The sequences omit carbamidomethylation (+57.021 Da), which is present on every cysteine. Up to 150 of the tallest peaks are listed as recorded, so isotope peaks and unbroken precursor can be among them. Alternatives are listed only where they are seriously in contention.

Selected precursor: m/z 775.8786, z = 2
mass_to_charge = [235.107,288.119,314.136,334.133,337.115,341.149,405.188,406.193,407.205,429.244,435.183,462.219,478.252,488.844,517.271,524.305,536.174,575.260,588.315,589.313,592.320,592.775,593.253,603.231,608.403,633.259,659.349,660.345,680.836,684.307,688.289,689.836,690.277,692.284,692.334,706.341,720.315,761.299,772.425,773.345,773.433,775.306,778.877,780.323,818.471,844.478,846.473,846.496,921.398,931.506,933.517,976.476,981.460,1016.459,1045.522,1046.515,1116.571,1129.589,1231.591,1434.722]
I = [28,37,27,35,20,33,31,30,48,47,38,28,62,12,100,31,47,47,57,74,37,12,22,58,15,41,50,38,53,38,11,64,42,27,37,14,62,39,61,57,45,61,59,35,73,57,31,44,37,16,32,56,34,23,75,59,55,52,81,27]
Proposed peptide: TAFDADSALAAINDR, 99%
PTMs: none
Chemical formula: C65H103N19O25
Bond coverage: 8 of 14
Taxon: Brucella abortus
Measured neutral mass: 1549.743 Da
Order not fixed by the main ion series: T1-A2, D6-A8, I12-R15
Marked peaks: y4 at 517.27 | y12 at 1231.59 | y10 at 1045.52 | y13++ at 689.84 | y7 at 772.43 | b6-H2O at 603.23 | y5 at 588.32 | y11 at 1116.57 | y13-H2O++ at 680.84 | y6 at 659.35 | y7 isotope at 773.43 | b7-H2O at 690.28 | b8-H2O at 761.30 | b4 at 435.18 | b11-H2O at 1016.46

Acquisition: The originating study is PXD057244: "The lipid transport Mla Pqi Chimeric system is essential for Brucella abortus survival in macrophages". Species of origin: Brucella abortus. Recorded for this sample: material: cell lysate; extract: Strep-tag affinity pull-down of MpcA (MagStrep XT beads). Enzyme: trypsin. Mass spectrometer used: timsTOF Pro.